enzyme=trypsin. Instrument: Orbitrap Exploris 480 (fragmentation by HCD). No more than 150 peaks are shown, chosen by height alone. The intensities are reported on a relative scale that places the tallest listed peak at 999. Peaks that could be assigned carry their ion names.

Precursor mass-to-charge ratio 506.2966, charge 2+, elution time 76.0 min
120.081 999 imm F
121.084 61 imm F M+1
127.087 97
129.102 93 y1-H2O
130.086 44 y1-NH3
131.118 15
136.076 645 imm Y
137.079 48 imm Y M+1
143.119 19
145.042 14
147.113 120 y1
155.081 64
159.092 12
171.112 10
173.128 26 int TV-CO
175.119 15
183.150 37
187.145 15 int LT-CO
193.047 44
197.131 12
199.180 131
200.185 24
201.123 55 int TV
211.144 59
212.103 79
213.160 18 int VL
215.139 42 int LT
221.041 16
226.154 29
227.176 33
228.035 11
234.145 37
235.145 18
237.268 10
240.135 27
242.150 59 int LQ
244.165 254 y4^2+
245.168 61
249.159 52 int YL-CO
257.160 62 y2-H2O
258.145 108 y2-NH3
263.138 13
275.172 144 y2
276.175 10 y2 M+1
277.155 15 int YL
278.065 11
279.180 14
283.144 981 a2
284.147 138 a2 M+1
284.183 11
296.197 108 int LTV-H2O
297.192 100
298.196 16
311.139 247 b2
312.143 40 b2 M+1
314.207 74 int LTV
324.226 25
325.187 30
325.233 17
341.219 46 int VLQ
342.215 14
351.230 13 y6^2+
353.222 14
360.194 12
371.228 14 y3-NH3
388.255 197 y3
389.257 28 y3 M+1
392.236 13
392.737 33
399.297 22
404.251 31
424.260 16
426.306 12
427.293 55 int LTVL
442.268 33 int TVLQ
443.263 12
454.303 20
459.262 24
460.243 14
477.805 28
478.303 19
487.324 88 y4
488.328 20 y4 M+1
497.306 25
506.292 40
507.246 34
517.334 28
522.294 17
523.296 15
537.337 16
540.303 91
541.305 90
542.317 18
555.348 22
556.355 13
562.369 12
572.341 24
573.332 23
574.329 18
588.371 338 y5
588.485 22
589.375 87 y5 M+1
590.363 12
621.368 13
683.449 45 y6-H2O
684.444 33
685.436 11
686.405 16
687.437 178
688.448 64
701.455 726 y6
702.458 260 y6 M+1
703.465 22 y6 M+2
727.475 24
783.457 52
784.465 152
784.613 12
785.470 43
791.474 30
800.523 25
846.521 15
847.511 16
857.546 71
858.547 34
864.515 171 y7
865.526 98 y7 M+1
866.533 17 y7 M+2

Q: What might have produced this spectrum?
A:
  FYLTVLQK [almost certain, 99%]
Likely co-fragmented peptide: GPGIGLLGISK, 2+, precursor 506.31. Ions: 155.081 -> b2 | 212.103 -> b3 | 234.145 -> y2 | 325.187 -> b4 | 404.251 -> y4 | 517.334 -> y5 | 687.437 -> y7 | 800.523 -> y8 | 857.546 -> y9